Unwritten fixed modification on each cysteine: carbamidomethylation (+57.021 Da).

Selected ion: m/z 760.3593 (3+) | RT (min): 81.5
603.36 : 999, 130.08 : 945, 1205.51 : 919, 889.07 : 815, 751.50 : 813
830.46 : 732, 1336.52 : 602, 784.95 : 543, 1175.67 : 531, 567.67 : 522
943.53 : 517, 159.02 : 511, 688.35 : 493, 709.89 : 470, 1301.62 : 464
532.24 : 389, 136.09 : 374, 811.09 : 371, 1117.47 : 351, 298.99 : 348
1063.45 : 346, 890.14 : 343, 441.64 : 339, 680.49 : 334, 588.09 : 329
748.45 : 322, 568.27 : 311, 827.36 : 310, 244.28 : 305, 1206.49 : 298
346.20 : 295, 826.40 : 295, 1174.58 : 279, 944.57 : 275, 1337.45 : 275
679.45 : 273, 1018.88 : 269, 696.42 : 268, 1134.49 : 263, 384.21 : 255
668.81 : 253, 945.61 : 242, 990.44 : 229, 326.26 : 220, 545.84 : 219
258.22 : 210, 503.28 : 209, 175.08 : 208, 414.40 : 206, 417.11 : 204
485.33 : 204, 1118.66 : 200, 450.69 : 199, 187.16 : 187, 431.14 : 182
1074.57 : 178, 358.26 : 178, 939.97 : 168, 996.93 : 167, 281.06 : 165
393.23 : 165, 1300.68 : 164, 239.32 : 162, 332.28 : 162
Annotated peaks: 346.20: y3 | 688.35: y6 | 830.46: y8 | 943.53: y9 | 1074.57: y10 | 826.40: y16++ | 450.69: b8++ | 1063.45: b9 | 532.24: b9++ | 1134.49: b10 | 567.67: b10++ | 1205.51: b11 | 603.36: b11++ | 1336.52: b12 | 668.81: b12++ | 258.22: y2-NH3 | 136.09: immonium Y | 944.57: y9 iso1 | 1206.49: b11 iso1 | 1337.45: b12 iso1
Peptide candidates:
* (ac)-ADRDESSPYAAMLAAQDVAQK	25%
Observed mass: 2278.056 Da

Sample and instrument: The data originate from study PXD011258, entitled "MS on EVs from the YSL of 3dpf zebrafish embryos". The specimen is from Danio rerio. Sample conditions: material: extracellular vesicles. Digestion: trypsin. Which instrument and fragmentation? LTQ Orbitrap and HCD. MS2 resolution: low (0.5 m/z tolerance).